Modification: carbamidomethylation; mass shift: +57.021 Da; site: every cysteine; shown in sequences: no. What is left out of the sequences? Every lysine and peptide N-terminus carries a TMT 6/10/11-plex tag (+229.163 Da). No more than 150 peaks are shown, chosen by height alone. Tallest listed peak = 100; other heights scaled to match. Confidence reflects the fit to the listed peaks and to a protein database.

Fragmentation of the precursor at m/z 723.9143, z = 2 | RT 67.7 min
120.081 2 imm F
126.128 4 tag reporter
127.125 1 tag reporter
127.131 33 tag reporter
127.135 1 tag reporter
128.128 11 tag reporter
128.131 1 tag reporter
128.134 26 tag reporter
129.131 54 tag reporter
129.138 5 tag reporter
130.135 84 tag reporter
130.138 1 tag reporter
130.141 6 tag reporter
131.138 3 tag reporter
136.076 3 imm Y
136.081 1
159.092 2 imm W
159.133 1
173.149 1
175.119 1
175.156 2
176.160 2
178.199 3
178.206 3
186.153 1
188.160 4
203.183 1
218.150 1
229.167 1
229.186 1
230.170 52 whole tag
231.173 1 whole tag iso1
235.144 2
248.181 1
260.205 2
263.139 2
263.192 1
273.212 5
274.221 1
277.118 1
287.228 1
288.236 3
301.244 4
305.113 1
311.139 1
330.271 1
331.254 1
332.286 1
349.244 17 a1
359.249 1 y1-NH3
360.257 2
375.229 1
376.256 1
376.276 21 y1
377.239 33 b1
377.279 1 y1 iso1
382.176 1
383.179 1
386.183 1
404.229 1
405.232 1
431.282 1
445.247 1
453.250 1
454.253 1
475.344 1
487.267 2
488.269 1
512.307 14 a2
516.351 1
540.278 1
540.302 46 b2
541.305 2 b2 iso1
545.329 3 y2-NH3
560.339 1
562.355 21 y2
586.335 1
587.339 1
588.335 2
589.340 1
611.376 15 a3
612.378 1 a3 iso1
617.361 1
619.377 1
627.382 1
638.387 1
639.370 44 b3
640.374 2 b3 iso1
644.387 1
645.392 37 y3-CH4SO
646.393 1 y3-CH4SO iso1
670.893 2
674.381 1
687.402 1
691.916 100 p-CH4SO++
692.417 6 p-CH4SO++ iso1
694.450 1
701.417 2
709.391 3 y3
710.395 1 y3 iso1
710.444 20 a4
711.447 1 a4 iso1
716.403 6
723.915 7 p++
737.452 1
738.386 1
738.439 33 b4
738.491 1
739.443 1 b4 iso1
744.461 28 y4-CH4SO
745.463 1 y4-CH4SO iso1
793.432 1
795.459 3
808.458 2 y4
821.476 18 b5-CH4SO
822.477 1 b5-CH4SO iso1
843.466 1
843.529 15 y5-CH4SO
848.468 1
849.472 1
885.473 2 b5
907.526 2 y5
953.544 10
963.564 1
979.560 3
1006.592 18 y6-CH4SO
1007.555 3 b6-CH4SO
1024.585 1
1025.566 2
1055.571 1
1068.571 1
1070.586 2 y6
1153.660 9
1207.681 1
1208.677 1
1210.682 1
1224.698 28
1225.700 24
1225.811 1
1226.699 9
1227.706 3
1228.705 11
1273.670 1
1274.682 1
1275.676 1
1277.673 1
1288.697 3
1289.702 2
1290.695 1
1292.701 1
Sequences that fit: {"FYVVM(ox)WK": 0.99}
Modifications: oxidation on M5; Elemental formula: C66[13C]8H109N11[15N]2O14S; Bonds covered: 6 of 6; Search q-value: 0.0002; Observed mass: 1445.814 Da

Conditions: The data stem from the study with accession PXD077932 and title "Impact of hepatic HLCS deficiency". Species of origin: Mus musculus. Sample details: run type: fraction series; material: liver; genotype: Hlcs floxed; time: 24 h fasted; tmt mix: eGFP-injected control and iCre-injected Hlcs liver knockout; fraction: 24. The proteins underwent trypsin digestion. Fragmentation: HCD; instrument: Orbitrap Fusion Lumos.